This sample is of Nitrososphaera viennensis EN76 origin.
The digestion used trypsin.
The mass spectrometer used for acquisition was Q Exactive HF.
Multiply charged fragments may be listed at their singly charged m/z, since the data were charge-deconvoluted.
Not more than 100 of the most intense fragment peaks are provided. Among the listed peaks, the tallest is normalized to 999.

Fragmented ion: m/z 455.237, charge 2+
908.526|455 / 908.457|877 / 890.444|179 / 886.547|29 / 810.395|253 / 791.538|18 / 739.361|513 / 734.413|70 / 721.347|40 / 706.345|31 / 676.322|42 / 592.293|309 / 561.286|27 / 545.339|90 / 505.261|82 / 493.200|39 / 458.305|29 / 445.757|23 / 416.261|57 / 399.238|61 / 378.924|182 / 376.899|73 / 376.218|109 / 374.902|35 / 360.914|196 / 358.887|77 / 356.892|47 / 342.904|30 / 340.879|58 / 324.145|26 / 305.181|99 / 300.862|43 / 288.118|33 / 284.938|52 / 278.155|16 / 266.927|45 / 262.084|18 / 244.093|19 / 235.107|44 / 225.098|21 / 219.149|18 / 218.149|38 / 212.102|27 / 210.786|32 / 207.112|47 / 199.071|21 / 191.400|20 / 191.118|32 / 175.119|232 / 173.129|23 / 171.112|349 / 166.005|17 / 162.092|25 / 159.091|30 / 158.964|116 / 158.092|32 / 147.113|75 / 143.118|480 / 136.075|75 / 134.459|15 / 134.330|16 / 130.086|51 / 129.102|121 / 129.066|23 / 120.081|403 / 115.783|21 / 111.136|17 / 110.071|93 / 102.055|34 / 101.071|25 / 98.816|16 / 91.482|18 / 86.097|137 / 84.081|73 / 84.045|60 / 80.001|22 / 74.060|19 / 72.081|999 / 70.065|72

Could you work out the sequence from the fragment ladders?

Precursor record: m/z 455.237 | charge 2+ | neutral mass 908.459 Da.

Beginning at water plus a proton (19.018), read the y ions from the C-terminus:
y1 147.113: +128.095 = K
y2 218.149: +71.036 = A
y3 305.181: +87.032 = S
y4 376.218: +71.037 = A
y5 505.261: +129.043 = E
y6 592.293: +87.032 = S
y7 739.361: +147.068 = F
y8 810.395: +71.034 = A
Going from the last y ion to the whole peptide (MH+): 99.07 = V

The peptide assignment is VAFSEASAK, for which the calculated mass is 908.460 Da.

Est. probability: 99%
Explained peaks: 72.081 imm(V) | 84.045 imm(E-H2O) | 84.081 imm(K-NH3) | 102.055 imm(E) | 120.081 imm(F) | 129.102 y1-H2O | 130.086 y1-NH3 | 143.118 a2 | 147.113 y1 | 171.112 b2 | 207.112 internal-FS-CO | 218.149 y2 | 235.107 internal-FS | 288.118 internal-SEA | 305.181 y3 | 376.218 y4 | 505.261 y5 | 592.293 y6 | 721.347 y7-H2O | 739.361 y7 | 810.395 y8